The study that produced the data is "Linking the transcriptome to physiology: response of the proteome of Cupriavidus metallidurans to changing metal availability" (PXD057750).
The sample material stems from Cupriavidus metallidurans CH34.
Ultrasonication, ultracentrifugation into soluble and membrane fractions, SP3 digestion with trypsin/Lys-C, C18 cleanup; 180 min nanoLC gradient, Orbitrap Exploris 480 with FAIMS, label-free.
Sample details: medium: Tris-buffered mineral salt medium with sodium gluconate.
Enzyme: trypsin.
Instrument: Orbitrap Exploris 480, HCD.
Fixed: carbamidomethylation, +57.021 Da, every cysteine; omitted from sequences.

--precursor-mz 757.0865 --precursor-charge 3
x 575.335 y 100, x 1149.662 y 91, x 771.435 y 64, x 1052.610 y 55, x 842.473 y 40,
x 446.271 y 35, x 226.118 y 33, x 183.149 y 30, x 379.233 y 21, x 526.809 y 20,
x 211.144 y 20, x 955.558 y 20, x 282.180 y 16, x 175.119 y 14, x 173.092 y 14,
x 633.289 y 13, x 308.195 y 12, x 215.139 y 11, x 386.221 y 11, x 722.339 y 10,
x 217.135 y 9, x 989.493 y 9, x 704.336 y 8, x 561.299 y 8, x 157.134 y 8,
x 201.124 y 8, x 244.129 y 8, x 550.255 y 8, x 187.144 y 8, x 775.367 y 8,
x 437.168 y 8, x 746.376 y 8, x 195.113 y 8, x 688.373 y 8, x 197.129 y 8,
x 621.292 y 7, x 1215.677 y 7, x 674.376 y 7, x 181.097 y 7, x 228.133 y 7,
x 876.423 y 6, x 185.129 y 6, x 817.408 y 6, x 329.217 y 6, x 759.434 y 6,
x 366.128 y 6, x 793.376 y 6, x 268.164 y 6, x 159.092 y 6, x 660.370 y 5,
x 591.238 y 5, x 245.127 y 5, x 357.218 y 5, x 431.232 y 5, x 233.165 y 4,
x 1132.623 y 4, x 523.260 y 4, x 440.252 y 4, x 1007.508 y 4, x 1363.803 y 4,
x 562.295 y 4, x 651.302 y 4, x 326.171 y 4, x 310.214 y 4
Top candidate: ATAISDYALTLPPIAPLDASLR
Chance of being right: 99%
Monoisotopic mass: 2268.2365 Da
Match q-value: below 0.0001
Protein match: Nicotinate-nucleotide--dimethylbenzimidazole phosphoribosyltransferase (cobT, Q1LJL8)
Species: Cupriavidus metallidurans
Fragment matches:
internal AI-CO 157.134
b2 173.092
y1 175.119
internal LP-CO 183.149
internal AI 185.129
internal LT-CO 187.144
internal PP 195.113
internal LT-H2O 197.129
internal IS 201.124
internal LP 211.144
internal LT 215.139
b3-H2O 226.118
b3 244.129
internal PIA 282.180
internal LPP 308.195
internal PLD 326.171
a4 329.217
b4 357.218
internal SDY 366.128
internal PPIA 379.233
y7++ 386.221
internal SDYA 437.168
y4 446.271
y10++ 526.809
y5 561.299
y11++ 575.335
b7 722.339
y7 771.435
b8-H2O 775.367
b8 793.376
y8 842.473
y9 955.558
b10-H2O 989.493
b10 1007.508
y10 1052.610
y11 1149.662
y13 1363.803